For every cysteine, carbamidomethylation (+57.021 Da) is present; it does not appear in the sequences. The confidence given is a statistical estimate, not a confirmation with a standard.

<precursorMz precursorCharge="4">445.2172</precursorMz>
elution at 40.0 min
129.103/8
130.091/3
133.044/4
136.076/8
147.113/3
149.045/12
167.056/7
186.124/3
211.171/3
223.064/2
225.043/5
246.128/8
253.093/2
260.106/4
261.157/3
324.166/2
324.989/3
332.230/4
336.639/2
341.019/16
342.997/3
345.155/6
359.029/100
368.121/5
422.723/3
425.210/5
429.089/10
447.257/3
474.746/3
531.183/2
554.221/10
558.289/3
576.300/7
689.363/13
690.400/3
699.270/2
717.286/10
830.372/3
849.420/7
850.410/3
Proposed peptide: SVHDDYIVCLEDGKK
Match confidence: 99%
Mods: only the fixed ones
Elemental formula: C76H120N20O27S
Precursor error: +2.5 ppm
Explained intensity: 30%
Bonds covered: 9 of 14
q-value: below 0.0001
Residues whose order the peaks leave open: S1-H3, C9-L10, G13-K14
Assigned peaks:
  129.103 y1-H2O
  133.044 immonium C(cam)
  136.076 immonium Y
  147.113 y1
  324.166 b3
  332.230 y3
  368.121 HDD internal
  425.210 y7^2
  447.257 y4
  474.746 y8^2
  531.183 HDDY internal
  554.221 b5
  558.289 y5-H2O
  576.300 y5
  699.270 b6-H2O
  717.286 b6
  830.372 b7
  849.420 y7

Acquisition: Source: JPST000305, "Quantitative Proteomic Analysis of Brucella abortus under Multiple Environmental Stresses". This one is from Brucella abortus. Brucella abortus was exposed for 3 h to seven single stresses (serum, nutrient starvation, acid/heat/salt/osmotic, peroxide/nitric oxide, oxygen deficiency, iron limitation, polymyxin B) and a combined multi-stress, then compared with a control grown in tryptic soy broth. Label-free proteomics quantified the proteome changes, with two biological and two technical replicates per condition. Experimental condition: strain: 104-M; material: cells. The proteins had been digested by trypsin. Which instrument? Q Exactive.